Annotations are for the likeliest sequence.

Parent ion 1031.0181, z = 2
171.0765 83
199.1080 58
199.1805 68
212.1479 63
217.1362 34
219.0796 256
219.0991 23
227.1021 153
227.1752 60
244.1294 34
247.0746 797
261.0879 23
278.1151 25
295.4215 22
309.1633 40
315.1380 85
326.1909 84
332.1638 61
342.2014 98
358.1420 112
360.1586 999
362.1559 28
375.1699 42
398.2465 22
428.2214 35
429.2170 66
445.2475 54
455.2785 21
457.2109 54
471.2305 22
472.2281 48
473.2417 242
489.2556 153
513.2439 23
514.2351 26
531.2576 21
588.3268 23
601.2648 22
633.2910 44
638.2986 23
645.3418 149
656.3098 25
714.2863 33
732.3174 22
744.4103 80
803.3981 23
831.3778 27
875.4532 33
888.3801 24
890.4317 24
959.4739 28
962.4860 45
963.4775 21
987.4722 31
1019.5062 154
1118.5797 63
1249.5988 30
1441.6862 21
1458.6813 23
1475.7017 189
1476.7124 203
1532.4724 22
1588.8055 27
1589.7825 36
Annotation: 212.1479 y2; 326.1909 y3; 489.2556 y4; 588.3268 y5; 645.3418 y6; 744.4103 y7; 875.4532 y8; 962.4860 y9; 1019.5062 y10; 1118.5797 y11; 1249.5988 y12; 1475.7017 y14; 1588.8055 y15; 247.0746 b2; 360.1586 b3; 473.2417 b4; 309.1633 y3-NH3; 472.2281 y4-NH3; 1458.6813 y14-NH3; 219.0796 a2; 332.1638 a3; 445.2475 a4; 199.1080 internal-PE-CO; 199.1805 internal-II-CO; 227.1021 internal-PE; 227.1752 internal-II; 244.1294 internal-VGS; 261.0879 internal-EM; 278.1151 internal-YN; 358.1420 internal-PEM; 375.1699 internal-MVGS; 457.2109 internal-PEMV; 471.2305 internal-LPEM; 514.2351 internal-PEMVG; 601.2648 internal-PEMVGS; 1476.7124 y14 iso1
First choice: DMIILPEMVGSMVGVYNGK[Label:13C(6)15N(2)]
Certainty: secure, 99%
Molecular formula: C84[13C]6H149N19[15N]2O27S3 | Share of listed intensity explained: 82% | Cleavages seen: 15 of 18 | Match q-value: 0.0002 | From protein: Small ribosomal subunit protein uS19 (RPS15, P62841) | Precursor neutral mass: 2060.022 Da | Residues whose order the peaks leave open: D1-M2, P6-E7, G18-K19

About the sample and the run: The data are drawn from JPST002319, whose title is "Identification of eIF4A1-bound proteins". The sample originates from Homo sapiens. Digest: trypsin. Run on Q Exactive.